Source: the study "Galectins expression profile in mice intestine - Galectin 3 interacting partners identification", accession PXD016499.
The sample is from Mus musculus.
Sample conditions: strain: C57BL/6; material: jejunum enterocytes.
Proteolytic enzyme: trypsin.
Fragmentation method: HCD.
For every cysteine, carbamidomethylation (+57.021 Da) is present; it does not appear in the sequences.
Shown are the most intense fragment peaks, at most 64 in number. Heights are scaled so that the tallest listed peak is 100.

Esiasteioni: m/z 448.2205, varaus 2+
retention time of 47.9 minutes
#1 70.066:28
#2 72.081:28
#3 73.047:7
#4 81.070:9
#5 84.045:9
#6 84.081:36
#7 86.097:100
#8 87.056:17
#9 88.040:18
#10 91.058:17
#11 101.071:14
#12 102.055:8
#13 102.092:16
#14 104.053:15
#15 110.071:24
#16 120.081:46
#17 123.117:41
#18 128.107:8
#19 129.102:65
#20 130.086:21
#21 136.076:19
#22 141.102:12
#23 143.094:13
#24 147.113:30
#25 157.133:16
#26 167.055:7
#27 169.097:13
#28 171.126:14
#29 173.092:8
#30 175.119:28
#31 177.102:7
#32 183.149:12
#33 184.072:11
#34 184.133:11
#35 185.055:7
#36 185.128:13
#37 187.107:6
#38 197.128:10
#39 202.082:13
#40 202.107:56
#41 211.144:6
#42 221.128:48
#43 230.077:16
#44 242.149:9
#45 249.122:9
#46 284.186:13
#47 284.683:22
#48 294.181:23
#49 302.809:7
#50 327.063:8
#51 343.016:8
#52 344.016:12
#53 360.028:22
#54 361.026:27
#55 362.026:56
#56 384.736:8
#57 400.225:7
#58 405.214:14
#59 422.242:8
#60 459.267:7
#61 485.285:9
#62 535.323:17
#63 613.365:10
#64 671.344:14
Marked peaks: 147.113 [y1], 294.181 [y2], 422.242 [y3], 535.323 [y4], 230.077 [b2], 129.102 [y1-H2O], 130.086 [y1-NH3], 405.214 [y3-NH3], 87.056 [a1], 202.082 [a2], 84.045 [Imm-Q-NH3], 84.081 [Imm-K-NH3], 86.097 [Imm-L/I], 88.040 [Imm-D], 101.071 [Imm-Q], 104.053 [Imm-M], 120.081 [Imm-F]
ID: NDMLQFK - 99%
Mods: none
Elemental formula: C39H62N10O12S
Calculated mass: 894.4269 Da
Error: -0.5 ppm
Explained intensity: 38%
Backbone bonds with an ion: 5 of 6
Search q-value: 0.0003
Precursor neutral mass: 894.426 Da